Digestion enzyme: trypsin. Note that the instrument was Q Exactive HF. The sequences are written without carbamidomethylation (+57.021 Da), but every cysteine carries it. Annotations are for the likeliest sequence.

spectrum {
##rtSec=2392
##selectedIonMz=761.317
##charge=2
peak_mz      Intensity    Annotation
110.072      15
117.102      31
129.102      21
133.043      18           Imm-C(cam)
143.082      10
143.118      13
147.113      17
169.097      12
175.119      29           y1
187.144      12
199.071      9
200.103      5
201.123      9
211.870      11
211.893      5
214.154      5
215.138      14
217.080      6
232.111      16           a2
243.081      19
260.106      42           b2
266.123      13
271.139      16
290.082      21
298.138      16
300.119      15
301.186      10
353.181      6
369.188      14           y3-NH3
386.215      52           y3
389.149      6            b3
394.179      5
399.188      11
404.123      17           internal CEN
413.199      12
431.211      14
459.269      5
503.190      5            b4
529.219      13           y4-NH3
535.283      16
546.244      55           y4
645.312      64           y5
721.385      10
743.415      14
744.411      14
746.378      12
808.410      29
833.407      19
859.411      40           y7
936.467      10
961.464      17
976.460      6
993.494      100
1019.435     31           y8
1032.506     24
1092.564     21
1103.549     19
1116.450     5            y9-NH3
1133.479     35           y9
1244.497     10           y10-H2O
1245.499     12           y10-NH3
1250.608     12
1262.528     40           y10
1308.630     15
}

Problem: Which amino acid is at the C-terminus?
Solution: R, arginine.

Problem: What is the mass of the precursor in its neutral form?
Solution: The value is 1520.619 Da, the product of (m/z − 1.00728) and 2.

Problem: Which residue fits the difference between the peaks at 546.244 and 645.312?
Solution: The gap is 99.068, which matches valine (V), residue mass 99.068.

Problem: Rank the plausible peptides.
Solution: VCENCVDVCPNR
Posterior probability: 99%
Lower-ranked matches: none close

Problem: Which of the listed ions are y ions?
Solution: y1, y3, y4, y5, y7, y8, y9 and y10.